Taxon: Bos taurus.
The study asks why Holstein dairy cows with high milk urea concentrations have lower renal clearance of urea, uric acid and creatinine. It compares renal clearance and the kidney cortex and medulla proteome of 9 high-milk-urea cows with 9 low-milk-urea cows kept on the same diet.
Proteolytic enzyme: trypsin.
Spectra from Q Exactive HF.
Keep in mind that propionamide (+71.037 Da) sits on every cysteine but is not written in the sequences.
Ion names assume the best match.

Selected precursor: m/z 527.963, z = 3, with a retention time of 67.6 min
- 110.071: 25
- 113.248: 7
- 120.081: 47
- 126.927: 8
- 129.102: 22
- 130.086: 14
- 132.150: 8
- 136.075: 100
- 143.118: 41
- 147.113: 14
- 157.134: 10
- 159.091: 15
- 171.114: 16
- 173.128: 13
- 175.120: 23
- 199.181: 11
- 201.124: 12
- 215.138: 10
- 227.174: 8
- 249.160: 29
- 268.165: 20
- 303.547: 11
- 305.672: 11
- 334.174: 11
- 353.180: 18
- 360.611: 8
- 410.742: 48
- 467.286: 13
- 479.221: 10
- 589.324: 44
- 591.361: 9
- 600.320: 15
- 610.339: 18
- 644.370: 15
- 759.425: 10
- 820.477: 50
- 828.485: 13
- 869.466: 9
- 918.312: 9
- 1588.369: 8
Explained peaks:
mz,ion
175.12,y1
610.34,y5
305.67,y5 2+
820.48,y7
410.74,y7 2+
467.29,y8 2+
171.11,b2
334.17,b3
143.12,a2
173.13,internal LS-CO
201.12,internal LS
110.07,Imm-H
136.08,Imm-Y
Sequence: GLYLSDIPIHNALR
Confidence in the match: 0.90
Mods: none | Theoretical neutral mass: 1580.8675 Da | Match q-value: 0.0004 | Taxon: Bos taurus | Order taken from the database: G1-L2, L4-D6, P8-I9, H10-L13